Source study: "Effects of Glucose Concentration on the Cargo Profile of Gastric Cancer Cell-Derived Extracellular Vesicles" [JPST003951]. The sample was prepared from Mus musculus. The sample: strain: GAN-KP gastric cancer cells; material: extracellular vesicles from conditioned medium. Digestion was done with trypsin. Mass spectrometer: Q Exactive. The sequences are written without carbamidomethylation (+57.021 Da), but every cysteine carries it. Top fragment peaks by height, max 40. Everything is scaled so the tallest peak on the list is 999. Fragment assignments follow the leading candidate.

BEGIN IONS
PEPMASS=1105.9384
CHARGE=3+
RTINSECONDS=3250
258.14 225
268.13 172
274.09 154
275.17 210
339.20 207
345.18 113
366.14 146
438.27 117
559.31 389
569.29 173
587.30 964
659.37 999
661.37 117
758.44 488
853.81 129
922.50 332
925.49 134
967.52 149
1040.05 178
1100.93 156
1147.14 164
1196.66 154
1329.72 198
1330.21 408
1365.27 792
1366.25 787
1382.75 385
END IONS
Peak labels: 275.17 y2, 659.37 y6, 758.44 y7, 1382.75 y13, 922.50 y17++, 1365.27 y25++, 345.18 b3, 587.30 b5, 925.49 b8, 967.52 b17++, 258.14 y2-NH3, 569.29 b5-H2O, 559.31 a5, 339.20 internal-LPQ, 438.27 internal-PQLV
Candidate sequences:
#1 KTDELPQLVTLPHPNLHGPEILDVPSTVQK - 0.90
Elemental formula: C149H243N39O46 | Mass error: +1.8 ppm | Intensity explained: 67% | Taxon: Mus musculus | Order not fixed by the main ion series: K1-D3, E4-L5, P6-L8, V9-H13, P14-H17, G18-D23, P25-V28, Q29-K30